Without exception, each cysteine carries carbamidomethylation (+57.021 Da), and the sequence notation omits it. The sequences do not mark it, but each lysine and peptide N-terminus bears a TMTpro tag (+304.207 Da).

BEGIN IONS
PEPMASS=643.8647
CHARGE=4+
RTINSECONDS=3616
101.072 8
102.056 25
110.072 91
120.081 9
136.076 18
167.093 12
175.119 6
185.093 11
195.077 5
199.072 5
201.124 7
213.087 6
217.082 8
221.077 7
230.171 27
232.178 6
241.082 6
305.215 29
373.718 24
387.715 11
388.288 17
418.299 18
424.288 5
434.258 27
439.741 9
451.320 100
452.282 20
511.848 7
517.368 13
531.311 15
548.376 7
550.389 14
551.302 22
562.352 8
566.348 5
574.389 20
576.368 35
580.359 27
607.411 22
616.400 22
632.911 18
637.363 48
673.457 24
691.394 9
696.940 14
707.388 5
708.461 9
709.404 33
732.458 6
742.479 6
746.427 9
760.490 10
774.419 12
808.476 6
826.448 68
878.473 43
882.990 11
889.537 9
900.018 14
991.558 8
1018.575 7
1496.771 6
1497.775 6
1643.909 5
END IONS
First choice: FQGHPAVRPELDLVEEK (0.99)
Theoretical neutral mass: 2571.4306 Da; Explained intensity: 51%; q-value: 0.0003; Stretches of unproven order: Q2-G3, P5-D12
Marked peaks: 101.072 -> imm. Q, 102.056 -> imm. E, 110.072 -> imm. H, 120.081 -> imm. F, 305.215 -> cleaved tag, 387.715 -> b4++, 424.288 -> a1, 451.320 -> y1, 452.282 -> b1, 551.302 -> b12+++, 562.352 -> y2-H2O, 580.359 -> y2, 637.363 -> b3, 691.394 -> y3-H2O, 709.404 -> y3, 746.427 -> a4, 774.419 -> b4, 808.476 -> y4, 826.448 -> b12++, 882.990 -> b13++, 900.018 -> y13++, 1018.575 -> y6-H2O

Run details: Organism: Arabidopsis thaliana. Recorded for this sample: material: seedlings; medium: MS solid medium. Digestion enzyme: trypsin. For these measurements the instrument was Q Exactive HF and fragmentation was done by HCD.